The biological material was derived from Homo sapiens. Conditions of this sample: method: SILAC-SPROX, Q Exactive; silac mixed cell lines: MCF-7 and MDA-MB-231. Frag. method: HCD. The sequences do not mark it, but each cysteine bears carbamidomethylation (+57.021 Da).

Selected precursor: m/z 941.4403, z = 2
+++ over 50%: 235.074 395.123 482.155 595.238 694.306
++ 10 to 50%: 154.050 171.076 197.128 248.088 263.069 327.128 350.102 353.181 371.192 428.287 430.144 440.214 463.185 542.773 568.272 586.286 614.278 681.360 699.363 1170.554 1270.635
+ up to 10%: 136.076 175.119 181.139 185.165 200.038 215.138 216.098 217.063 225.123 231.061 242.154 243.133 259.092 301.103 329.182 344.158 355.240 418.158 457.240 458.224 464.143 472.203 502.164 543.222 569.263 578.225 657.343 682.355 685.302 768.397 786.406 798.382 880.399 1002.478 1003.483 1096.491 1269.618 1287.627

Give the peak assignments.
y2 +DN (248.088), y3 +M[Oxidation] (395.123), y4 +S (482.155), y5 +L (595.238), y6 +V (694.306), y8 +SV (880.399), y10 +DT (1096.491), b2 +EL (243.133), b3 +Q (371.192), b4 +S (458.224), b5 +Q (586.286), b6 +I (699.363), b7 +S (786.406), b9 +DT (1002.478), b12 +SVV (1287.627), y2-NH3 (231.061), y4-CH4SO (418.158), y4-H2O (464.143), b2-H2O (225.123), b3-H2O (353.181), b4-H2O (440.214), b5-H2O (568.272), b5-NH3 (569.263), b6-H2O (681.360), b7-H2O (768.397), b11-H2O (1170.554), b12-H2O (1269.618), b12-NH3 (1270.635), a2 (215.138), QS internal (216.098), SM[Oxidation]-H2O internal (217.063), SM[Oxidation] internal (235.074), M[Oxidation]D internal (263.069), LQS internal (329.182), QSQ internal (344.158), SM[Oxidation]D internal (350.102), LQSQ internal (457.240), LSM[Oxidation]D internal (463.185), b9 iso1 (1003.483)

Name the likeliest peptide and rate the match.
ELQSQISDTSVVLSM[Oxidation]DN (prob. 0.99)

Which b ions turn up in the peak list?
b2, b3, b4, b5, b6, b7, b9 and b12.

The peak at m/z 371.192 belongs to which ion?
m/z 371.192 is identified as b3, representing the first 3 residues (ELQ), charge 1+.

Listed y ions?
y2, y3, y4, y5, y6, y8 and y10.